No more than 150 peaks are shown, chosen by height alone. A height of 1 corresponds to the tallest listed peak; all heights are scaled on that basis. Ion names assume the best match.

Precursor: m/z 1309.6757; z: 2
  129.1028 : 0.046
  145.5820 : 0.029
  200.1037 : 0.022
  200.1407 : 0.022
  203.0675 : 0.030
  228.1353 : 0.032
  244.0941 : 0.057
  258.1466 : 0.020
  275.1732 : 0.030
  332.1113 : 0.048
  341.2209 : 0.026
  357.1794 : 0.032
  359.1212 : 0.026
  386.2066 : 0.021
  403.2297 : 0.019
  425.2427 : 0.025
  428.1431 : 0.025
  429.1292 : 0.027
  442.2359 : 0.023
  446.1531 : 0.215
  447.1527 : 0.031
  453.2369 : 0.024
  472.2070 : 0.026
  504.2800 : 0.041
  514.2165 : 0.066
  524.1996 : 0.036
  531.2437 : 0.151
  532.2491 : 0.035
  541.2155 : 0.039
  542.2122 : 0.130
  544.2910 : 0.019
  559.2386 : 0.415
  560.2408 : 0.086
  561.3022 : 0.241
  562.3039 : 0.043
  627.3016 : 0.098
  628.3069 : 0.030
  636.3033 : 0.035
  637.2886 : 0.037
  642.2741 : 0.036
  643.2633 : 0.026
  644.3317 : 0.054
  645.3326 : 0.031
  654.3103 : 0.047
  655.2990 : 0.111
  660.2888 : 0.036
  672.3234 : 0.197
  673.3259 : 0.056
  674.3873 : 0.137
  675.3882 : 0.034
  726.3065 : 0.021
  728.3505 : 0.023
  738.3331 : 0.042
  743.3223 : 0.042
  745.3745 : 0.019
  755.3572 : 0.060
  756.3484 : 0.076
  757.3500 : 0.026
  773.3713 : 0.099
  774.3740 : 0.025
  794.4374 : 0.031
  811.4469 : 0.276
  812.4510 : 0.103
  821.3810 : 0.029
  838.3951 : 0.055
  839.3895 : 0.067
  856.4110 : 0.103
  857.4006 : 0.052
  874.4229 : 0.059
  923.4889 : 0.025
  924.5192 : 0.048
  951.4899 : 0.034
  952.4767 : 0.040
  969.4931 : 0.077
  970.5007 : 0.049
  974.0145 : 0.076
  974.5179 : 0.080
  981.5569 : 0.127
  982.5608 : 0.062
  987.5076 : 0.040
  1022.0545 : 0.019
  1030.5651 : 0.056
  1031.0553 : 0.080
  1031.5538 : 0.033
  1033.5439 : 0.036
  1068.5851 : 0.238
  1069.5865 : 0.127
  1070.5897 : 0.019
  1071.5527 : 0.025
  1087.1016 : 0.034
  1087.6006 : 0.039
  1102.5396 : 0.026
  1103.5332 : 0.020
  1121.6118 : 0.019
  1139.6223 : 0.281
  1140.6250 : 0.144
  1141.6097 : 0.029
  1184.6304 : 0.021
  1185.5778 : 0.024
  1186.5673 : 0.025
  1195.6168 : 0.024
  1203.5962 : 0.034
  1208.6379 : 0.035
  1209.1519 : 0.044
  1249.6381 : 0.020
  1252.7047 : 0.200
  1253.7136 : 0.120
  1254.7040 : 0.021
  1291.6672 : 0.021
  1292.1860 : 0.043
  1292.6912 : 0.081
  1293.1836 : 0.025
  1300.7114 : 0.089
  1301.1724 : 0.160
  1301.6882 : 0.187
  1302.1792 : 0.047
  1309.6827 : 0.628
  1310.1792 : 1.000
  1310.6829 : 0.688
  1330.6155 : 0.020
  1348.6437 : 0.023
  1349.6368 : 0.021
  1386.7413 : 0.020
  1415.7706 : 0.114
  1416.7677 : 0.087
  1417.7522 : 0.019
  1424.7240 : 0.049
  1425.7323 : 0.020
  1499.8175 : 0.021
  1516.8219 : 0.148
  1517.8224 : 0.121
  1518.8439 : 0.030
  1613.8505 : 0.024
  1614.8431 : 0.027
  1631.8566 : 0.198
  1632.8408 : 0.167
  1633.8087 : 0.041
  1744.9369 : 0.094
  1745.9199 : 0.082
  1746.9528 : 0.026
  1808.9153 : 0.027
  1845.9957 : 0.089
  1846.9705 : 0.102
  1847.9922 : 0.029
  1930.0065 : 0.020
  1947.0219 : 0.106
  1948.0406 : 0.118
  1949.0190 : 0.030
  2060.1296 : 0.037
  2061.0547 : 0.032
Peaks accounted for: 275.17 is y2+ +QK | 403.23 is y3+ +Q | 504.28 is y4+ +T | 561.30 is y5+ +G | 674.39 is y6+ +I | 811.45 is y7+ +H | 924.52 is y8+ +I | 981.56 is y9+ +G | 1068.59 is y10+ +S | 1139.62 is y11+ +A | 1252.70 is y12+ +L | 1415.77 is y13+ +Y | 1516.82 is y14+ +T | 1631.86 is y15+ +D | 1744.94 is y16+ +L | 1846.00 is y17+ +T | 923.49 is y17++ | 1947.02 is y18+ +T | 974.01 is y18++ | 2060.13 is y19+ +L | 1030.57 is y19++ | 1087.10 is y20++ +L | 1208.64 is y22++ +EN | 203.07 is b2+ +SD | 332.11 is b3+ +E | 446.15 is b4+ +N | 559.24 is b5+ +L | 672.32 is b6+ +L | 773.37 is b7+ +T | 874.42 is b8+ +T | 987.51 is b9+ +L | 1102.54 is b10+ +D | 1203.60 is b11+ +T | 129.10 is y1-H2O+ | 258.15 is y2-NH3+ | 386.21 is y3-NH3+ | 1121.61 is y11-H2O+ | 1499.82 is y14-NH3+ | 1613.85 is y15-H2O+ | 1614.84 is y15-NH3+ | 1930.01 is y18-NH3+ | 1022.05 is y19-NH3++ | 428.14 is b4-H2O+ | 429.13 is b4-NH3+ | 542.21 is b5-NH3+ | 654.31 is b6-H2O+ | 655.30 is b6-NH3+ | 755.36 is b7-H2O+ | 756.35 is b7-NH3+ | 856.41 is b8-H2O+ | 857.40 is b8-NH3+ | 969.49 is b9-H2O+ | 1185.58 is b11-H2O+ | 1186.57 is b11-NH3+ | 1348.64 is b12-H2O+ | 531.24 is a5+ | 644.33 is a6+ | 745.37 is a7+ | 1301.17 is precursor-NH3++ | 1309.68 is precursor++ | 200.14 is int NL-CO | 228.14 is int NL | 244.09 is int EN | 341.22 is int NLL | 357.18 is int ENL | 359.12 is int DEN | 472.21 is int DENL | 447.15 is b4+ 13C | 532.25 is a5+ 13C | 560.24 is b5+ 13C | 562.30 is y5+ 13C | 645.33 is a6+ 13C | 673.33 is b6+ 13C | 675.39 is y6+ 13C | 757.35 is b7-NH3+ 13C | 774.37 is b7+ 13C | 812.45 is y7+ 13C | 970.50 is b9-H2O+ 13C | 974.52 is y18++ 13C | 982.56 is y9+ 13C | 1069.59 is y10+ 13C | 1070.59 is y10+ 13C2 | 1087.60 is y20++ 13C | 1103.53 is b10+ 13C | 1140.63 is y11+ 13C | 1253.71 is y12+ 13C | 1310.18 is precursor++ 13C | 1310.68 is precursor++ 13C2 | 1349.64 is b12-H2O+ 13C | 1416.77 is y13+ 13C | 1517.82 is y14+ 13C | 1948.04 is y18+ 13C
Proposed peptide: SDENLLTTLDTYLASGIHIGTQQK
ID confidence: 0.99
Matched intensity: 79%
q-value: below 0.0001
Protein match: Small ribosomal subunit protein uS2 (rps2, Q6LZG2)
Position in protein: 2-25
Organism: Methanococcus maripaludis
Order taken from the database: S1-D2, Q23-K24

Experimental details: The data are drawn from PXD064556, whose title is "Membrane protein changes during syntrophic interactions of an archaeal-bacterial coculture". Species in the dataset: Nitratidesulfovibrio vulgaris str. Hildenborough and Methanococcus maripaludis S2. Sample details: material: whole cells; medium: CCMA medium, anaerobic, 37 °C; time: stationary phase. Enzyme used for proteolysis: trypsin. Instrument: Orbitrap Exploris 480 (fragmentation by HCD).